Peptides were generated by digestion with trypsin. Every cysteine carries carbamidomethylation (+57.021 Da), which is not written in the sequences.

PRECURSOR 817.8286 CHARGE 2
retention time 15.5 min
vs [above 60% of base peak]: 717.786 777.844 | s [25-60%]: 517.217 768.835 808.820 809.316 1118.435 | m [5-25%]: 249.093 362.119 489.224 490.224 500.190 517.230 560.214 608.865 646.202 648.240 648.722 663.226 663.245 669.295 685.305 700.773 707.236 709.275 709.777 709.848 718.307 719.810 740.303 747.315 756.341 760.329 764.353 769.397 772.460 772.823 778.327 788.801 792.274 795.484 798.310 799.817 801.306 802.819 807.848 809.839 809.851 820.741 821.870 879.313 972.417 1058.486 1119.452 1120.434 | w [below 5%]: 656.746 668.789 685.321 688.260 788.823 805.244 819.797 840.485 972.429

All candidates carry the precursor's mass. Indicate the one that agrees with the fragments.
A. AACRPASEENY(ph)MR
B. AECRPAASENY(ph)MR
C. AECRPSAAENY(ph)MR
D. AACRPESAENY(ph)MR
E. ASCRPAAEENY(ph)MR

Answer B: AECRPAASENY(ph)MR. Per candidate, the matched b and y ions number 3 for A, 9 for B, 6 for C, 4 for D and 3 for E.

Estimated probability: 0.99
Fragment ions:
489.224: a4
500.190: b4-NH3
517.217: b4
646.202: y4-NH3
663.226: y4
685.305: b6
709.275: y11-NH3(2+)
717.786: y11(2+)
756.341: b7
768.835: precursor-H3PO4(2+)
792.274: y5
808.820: precursor-H2O(2+)
809.316: precursor-NH3(2+)
879.313: y6
972.417: b9
1118.435: y9